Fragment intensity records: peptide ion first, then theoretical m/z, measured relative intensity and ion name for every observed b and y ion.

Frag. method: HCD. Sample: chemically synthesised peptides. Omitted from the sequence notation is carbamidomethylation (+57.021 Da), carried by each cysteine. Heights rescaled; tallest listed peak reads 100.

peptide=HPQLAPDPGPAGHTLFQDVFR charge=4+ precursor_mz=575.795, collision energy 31
m/z 175.119: 13 y1 | m/z 235.119: 20 b2
m/z 274.153: 4 b5++ | m/z 322.187: 9 y2
m/z 363.178: 16 b3 | m/z 380.193: 4 b7++
m/z 421.256: 20 y3 | m/z 463.242: 4 y12+++
m/z 476.262: 24 b4 | m/z 514.600: 17 y14+++
m/z 536.283: 16 y4 | m/z 547.299: 61 b5
m/z 581.804: 4 y9++ | m/z 610.315: 4 y10++
m/z 664.341: 12 y5 | m/z 694.359: 64 y12++
m/z 722.870: 53 y13++ | m/z 759.378: 47 b7
m/z 771.397: 100 y14++ | m/z 811.410: 36 y6
m/z 924.494: 25 y7 | m/z 1025.542: 28 y8
m/z 1162.600: 5 y9 | m/z 1219.622: 5 y10

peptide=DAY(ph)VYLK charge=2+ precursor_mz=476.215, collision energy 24
m/z 147.113: 35 y1 | m/z 187.071: 32 b2
m/z 260.197: 18 y2 | m/z 418.701: 25 y6++
m/z 423.260: 26 y3 | m/z 430.101: 21 b3
m/z 522.329: 32 y4 | m/z 529.169: 11 b4
m/z 692.233: 8 b5 | m/z 765.358: 100 y5
m/z 805.317: 4 b6 | m/z 836.395: 5 y6

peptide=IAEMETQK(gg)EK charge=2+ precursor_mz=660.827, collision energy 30
m/z 147.113: 12 y1 | m/z 185.128: 89 b2
m/z 276.155: 11 y2 | m/z 314.171: 69 b3
m/z 374.203: 2 y5++ | m/z 438.725: 1 y6++
m/z 445.212: 8 b4 | m/z 504.245: 22 y7++
m/z 518.293: 34 y3 | m/z 568.766: 18 y8++
m/z 574.254: 5 b5 | m/z 604.285: 32 y9++
m/z 646.352: 23 y4 | m/z 675.302: 2 b6
m/z 747.400: 85 y5 | m/z 803.360: 2 b7
m/z 876.442: 90 y6 | m/z 1007.483: 100 y7
m/z 1045.498: 3 b8 | m/z 1136.525: 90 y8
m/z 1207.562: 51 y9

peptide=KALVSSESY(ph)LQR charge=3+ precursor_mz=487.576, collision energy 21
m/z 175.119: 18 y1 | m/z 200.139: 2 b2
m/z 208.634: 7 y3++ | m/z 303.178: 33 y2
m/z 313.223: 8 b3 | m/z 330.149: 4 y4++
m/z 358.203: 7 b7++ | m/z 373.665: 85 y5++
m/z 401.719: 7 b8++ | m/z 412.292: 38 b4
m/z 416.262: 39 y3 | m/z 438.187: 14 y6++
m/z 499.324: 29 b5 | m/z 523.234: 5 b9++
m/z 525.219: 20 y8++ | m/z 574.753: 5 y9++
m/z 579.776: 2 b10++ | m/z 586.356: 34 b6
m/z 659.291: 47 y4 | m/z 715.398: 54 b7
m/z 746.323: 100 y5 | m/z 802.430: 8 b8
m/z 875.366: 6 y6 | m/z 962.398: 3 y7
m/z 1045.460: 15 b9 | m/z 1158.544: 2 b10

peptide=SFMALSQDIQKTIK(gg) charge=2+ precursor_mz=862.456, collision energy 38
m/z 235.108: 100 b2 | m/z 261.156: 66 y1
m/z 366.148: 71 b3 | m/z 374.240: 23 y2
m/z 437.185: 31 b4 | m/z 475.287: 10 y3
m/z 550.269: 6 b5 | m/z 603.382: 30 y4
m/z 637.301: 2 b6 | m/z 731.441: 8 y5
m/z 844.525: 7 y6 | m/z 880.387: 2 b8
m/z 959.552: 5 y7 | m/z 993.471: 1 b9
m/z 1087.611: 1 y8 | m/z 1174.643: 10 y9
m/z 1287.727: 2 y10 | m/z 1350.672: 2 b12
m/z 1358.764: 2 y11

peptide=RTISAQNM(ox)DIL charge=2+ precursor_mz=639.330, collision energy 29
m/z 132.102: 8 y1 | m/z 245.186: 11 y2
m/z 258.156: 5 b2 | m/z 329.188: 3 b6++
m/z 371.240: 41 b3 | m/z 386.209: 11 b7++
m/z 458.272: 21 b4 | m/z 459.727: 29 b8++
m/z 517.240: 44 b9++ | m/z 529.309: 30 b5
m/z 573.782: 5 b10++ | m/z 621.291: 4 y5
m/z 657.368: 63 b6 | m/z 771.411: 30 b7
m/z 918.446: 19 b8 | m/z 1033.473: 100 b9
m/z 1146.557: 9 b10